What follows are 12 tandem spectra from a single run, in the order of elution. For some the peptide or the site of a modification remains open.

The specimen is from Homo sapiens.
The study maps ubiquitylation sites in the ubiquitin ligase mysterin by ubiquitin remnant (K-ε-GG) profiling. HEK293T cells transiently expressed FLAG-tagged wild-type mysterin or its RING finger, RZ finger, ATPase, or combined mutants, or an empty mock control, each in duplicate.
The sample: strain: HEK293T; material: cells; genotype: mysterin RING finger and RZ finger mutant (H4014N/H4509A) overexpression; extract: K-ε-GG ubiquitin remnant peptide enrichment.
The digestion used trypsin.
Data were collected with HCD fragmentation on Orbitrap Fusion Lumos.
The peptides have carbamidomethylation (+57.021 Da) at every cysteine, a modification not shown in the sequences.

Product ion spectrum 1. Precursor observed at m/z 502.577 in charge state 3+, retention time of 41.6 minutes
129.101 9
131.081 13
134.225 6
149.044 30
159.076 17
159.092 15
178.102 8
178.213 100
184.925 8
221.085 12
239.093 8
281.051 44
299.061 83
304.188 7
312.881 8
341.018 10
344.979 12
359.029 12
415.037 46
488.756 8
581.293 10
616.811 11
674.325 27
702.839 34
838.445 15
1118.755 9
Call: no peptide assigned

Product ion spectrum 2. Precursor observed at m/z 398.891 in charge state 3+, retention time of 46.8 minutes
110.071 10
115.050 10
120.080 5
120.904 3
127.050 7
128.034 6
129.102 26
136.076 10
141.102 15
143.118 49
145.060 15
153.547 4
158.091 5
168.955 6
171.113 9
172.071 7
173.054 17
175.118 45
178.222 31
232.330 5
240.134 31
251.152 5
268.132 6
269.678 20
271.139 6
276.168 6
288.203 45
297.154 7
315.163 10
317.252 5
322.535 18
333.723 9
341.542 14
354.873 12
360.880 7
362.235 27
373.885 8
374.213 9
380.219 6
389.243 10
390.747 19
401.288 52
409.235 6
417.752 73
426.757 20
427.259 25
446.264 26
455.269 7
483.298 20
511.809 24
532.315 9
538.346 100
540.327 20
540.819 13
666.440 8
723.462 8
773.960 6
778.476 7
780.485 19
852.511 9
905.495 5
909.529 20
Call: no reliable match

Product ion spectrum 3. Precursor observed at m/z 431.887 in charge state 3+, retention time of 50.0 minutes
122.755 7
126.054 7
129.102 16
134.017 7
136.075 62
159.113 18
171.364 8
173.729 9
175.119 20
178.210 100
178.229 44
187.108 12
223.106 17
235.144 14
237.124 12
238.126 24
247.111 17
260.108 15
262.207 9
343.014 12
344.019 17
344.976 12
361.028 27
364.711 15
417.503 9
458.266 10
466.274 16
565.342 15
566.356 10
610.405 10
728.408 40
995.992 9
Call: not identified

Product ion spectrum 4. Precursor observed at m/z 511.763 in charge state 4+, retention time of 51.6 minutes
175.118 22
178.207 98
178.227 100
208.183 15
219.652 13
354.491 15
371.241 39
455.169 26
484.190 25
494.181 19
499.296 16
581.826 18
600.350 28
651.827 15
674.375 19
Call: GKDSLSDDGVDLK[GG]TQPVR - low, 40% or GK[GG]DSLSDDGVDLKTQPVR - very low, 20%
Interpreted peaks, taking the likeliest candidate:
371.24 → y3
600.35 → y5
175.12 → y1
499.30 → y4

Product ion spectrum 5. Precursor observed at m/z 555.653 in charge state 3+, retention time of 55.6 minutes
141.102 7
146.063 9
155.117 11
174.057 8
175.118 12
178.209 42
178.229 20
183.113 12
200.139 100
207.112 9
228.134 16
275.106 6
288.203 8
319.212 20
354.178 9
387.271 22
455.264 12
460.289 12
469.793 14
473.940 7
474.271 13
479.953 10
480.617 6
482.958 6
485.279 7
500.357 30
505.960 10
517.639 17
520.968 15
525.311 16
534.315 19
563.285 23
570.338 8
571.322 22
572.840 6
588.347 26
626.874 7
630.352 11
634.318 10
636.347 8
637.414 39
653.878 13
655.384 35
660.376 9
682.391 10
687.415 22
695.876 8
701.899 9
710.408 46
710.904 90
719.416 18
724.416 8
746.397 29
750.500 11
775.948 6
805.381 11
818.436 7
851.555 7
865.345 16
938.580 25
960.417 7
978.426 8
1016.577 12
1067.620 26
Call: RAMKGKKPSFM[Oxidation]VIR - low, 55%
Interpreted peaks:
710.90 → y12-NH3 2+
710.41 → y12-H2O 2+
387.27 → y3
534.32 → y4
719.42 → y12 2+
653.88 → y11 2+
175.12 → y1
288.20 → y2

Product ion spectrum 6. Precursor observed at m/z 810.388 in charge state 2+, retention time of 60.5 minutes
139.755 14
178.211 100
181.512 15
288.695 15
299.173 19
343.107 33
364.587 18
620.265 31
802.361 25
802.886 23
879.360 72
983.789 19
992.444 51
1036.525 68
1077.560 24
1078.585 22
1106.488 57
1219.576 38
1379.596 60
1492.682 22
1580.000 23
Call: unidentified

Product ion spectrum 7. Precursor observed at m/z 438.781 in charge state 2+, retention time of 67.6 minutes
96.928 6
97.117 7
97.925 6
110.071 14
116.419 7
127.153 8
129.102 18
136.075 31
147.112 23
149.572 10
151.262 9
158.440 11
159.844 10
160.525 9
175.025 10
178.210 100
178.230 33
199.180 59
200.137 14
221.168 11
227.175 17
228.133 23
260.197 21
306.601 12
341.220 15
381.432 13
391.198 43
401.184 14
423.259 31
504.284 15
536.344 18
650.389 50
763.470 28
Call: LLNLYIK - high, 95%
Backbone bonds with an ion: 6 of 6
Interpreted peaks:
199.18 → a2
650.39 → y5
391.20 → internal-NLY
423.26 → y3
136.08 → imm(Y)
763.47 → y6
228.13 → internal-LN
147.11 → y1
260.20 → y2
129.10 → y1-H2O
536.34 → y4
227.18 → b2
341.22 → b3
504.28 → internal-LNLY
200.14 → internal-LN-CO

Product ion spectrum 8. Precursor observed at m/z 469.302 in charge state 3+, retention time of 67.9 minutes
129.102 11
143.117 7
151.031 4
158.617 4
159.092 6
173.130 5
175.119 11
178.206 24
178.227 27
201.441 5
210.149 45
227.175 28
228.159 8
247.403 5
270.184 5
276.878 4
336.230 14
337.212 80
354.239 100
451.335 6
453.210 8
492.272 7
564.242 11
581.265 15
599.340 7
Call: no confident match

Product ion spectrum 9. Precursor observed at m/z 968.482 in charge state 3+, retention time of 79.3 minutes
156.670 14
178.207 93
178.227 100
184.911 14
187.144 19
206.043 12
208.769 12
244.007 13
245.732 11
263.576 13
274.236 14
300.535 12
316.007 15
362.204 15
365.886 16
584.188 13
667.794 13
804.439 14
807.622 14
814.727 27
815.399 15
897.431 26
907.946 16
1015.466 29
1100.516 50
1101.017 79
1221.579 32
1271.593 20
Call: no peptide assigned

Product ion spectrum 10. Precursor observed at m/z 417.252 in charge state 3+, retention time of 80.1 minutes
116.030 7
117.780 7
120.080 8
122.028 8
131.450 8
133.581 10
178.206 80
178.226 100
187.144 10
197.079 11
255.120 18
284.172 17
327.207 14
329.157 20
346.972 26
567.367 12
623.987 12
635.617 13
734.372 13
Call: VGLNWLALVHK - low, 60%
Interpreted peaks:
284.17 → y2
567.37 → y5

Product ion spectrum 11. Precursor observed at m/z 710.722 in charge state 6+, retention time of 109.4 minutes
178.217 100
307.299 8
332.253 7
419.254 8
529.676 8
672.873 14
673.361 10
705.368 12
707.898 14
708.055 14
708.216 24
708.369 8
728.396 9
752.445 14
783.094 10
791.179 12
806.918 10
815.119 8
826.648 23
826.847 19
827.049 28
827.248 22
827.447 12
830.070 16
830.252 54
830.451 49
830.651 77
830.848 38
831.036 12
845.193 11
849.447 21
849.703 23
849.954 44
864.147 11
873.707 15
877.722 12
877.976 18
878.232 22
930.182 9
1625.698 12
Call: unknown

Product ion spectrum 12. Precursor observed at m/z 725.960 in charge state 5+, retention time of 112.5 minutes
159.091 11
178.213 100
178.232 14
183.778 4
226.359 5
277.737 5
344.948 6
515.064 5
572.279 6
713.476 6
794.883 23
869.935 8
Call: FPNNVEPVTNHFITQWLNDVDCFLGLHDRK - low, 60%
Interpreted peaks:
794.88 → y13 2+
159.09 → imm(W)
869.94 → b15 2+
572.28 → b5